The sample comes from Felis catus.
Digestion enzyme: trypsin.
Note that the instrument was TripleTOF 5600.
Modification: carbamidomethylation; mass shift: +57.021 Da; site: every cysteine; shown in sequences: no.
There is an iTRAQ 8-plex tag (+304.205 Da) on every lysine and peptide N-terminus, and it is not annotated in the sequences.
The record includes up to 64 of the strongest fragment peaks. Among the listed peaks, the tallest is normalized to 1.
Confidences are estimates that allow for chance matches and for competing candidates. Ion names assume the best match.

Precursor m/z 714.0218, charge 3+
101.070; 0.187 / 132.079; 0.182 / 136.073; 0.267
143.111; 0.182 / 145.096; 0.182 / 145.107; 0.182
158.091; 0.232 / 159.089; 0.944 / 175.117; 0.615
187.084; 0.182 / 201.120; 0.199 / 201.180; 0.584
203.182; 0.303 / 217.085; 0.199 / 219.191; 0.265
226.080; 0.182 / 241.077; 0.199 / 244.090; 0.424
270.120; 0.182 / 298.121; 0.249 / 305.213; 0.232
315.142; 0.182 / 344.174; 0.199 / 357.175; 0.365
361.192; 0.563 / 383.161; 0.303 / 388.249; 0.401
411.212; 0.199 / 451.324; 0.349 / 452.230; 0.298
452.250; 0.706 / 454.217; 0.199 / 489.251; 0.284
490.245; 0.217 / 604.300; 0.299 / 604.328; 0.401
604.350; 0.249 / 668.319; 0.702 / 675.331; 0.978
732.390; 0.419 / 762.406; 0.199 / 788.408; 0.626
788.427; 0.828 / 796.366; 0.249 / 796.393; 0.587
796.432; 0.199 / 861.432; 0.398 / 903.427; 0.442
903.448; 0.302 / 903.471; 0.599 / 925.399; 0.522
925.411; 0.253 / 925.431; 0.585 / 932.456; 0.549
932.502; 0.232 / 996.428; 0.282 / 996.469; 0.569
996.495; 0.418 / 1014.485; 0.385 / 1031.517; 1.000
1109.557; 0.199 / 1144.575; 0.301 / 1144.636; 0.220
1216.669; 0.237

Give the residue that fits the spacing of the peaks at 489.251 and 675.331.
The interval measures 186.080 and matches tryptophan (W), residue mass 186.079.

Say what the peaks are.
175.117 y1 +R, 361.192 y2 +W, 489.251 y3 +Q, 675.331 y4 +W, 788.427 y5 +L, 903.448 y6 +D, 452.230 y6++, 1031.517 y7 +Q, 1144.575 y8 +I, 452.250 b1 +M(ox), 668.319 b3 +TD, 796.393 b4 +Q, 925.431 b5 +E, 996.469 b6 +A, 1109.557 b7 +I, 158.091 y1-NH3, 344.174 y2-NH3, 1014.485 y7-NH3, 604.328 b3-CH4SO, 732.390 b4-CH4SO, 861.432 b5-CH4SO, 217.085 TD internal, 101.070 Imm-Q, 159.089 Imm-W, 305.213 intact tag

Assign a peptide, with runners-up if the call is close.
M(ox)TDQEAIQDLWQWR
P(correct): 0.99

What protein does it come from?
Nucleophosmin (NPM1, A0ABI7YEU4), residues 278 to 291.

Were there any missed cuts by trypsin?
There are none.

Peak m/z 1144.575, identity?
That's y8 at m/z 1144.575, in other words the last 8 residues (IQDLWQWR), charge 1+.